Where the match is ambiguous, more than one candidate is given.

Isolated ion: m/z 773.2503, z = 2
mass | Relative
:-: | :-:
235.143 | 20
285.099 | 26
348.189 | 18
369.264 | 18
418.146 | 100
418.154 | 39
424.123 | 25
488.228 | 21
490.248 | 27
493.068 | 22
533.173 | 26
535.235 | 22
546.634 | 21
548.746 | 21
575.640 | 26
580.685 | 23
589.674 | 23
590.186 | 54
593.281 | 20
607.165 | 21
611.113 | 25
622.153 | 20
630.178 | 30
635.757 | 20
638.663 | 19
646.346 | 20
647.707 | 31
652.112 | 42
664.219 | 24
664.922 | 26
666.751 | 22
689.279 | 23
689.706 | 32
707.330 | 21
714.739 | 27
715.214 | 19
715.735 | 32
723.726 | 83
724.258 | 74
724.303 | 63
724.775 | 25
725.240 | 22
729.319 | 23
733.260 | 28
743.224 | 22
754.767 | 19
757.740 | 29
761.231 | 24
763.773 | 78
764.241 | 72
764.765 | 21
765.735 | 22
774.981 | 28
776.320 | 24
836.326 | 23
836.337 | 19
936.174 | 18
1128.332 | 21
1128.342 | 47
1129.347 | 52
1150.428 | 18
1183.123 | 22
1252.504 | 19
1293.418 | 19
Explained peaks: [(418.146, "y2 +Y[Phospho]R"), (533.173, "y3 +D"), (664.219, "y4 +M"), (1293.418, "y8"), (715.735, "y9(2+) +H"), (1128.342, "b8"), (761.231, "y5-H2O"), (580.685, "y7-H2O(2+)"), (724.258, "parent-H3PO4(2+)"), (764.241, "parent-H2O(2+)"), (1129.347, "b8+i")]
First choice: DHDY[Phospho]RDMDY[Phospho]R, firm, 99%
Chemical formula: C57H82N18O27P2S | Mass error: +4.4 ppm | Backbone bonds with an ion: 5 of 9 | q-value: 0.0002 | Protein match: RNA-binding protein 10 (RBM10, P98175) | Species: Homo sapiens | Order not shown by the fragments: D3-D6, Y9-R10

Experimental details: Source species: Homo sapiens. Conditions of this sample: strain: HEK293T; material: cell lysate; extract: TiO2 phosphopeptide enrichment. Protease: trypsin.